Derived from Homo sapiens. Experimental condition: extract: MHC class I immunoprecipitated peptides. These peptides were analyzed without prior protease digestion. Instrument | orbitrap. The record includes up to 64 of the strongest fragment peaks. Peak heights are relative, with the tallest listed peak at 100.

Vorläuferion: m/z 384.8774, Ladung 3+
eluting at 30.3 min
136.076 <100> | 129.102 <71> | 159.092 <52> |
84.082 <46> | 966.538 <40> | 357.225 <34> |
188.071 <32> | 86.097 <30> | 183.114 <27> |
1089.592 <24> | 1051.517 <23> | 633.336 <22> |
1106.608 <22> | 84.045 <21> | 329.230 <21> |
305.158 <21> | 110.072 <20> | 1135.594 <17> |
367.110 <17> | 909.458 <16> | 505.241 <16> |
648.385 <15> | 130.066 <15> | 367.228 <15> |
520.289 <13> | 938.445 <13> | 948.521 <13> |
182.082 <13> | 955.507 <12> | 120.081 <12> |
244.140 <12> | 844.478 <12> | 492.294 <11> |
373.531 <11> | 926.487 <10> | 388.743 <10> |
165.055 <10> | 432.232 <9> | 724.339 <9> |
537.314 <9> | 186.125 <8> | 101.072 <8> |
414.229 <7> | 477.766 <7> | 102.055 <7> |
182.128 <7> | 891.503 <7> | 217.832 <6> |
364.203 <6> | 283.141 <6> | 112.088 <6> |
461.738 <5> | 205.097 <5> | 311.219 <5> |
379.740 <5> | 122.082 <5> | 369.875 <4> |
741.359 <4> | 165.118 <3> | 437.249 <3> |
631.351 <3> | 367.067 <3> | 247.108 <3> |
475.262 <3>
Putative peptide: RSIYKKDGW
Match confidence: 80%
Could also be: RSLYKKDGW (prob. 20%)
These differ only by I and L, which have the same mass.
Peaks accounted for under the best match: [(84.082, "immonium K-NH3"), (86.097, "immonium L/I"), (112.088, "immonium R-NH3"), (136.076, "immonium Y"), (159.092, "immonium W"), (205.097, "y1"), (244.140, "b2"), (329.230, "a3"), (357.225, "b3"), (379.740, "b6-H2O++"), (388.743, "b6++"), (437.249, "b7-H2O++"), (492.294, "a4"), (505.241, "y4"), (520.289, "b4"), (631.351, "b5-NH3"), (633.336, "y5"), (648.385, "b5"), (891.503, "b7"), (948.521, "b8")]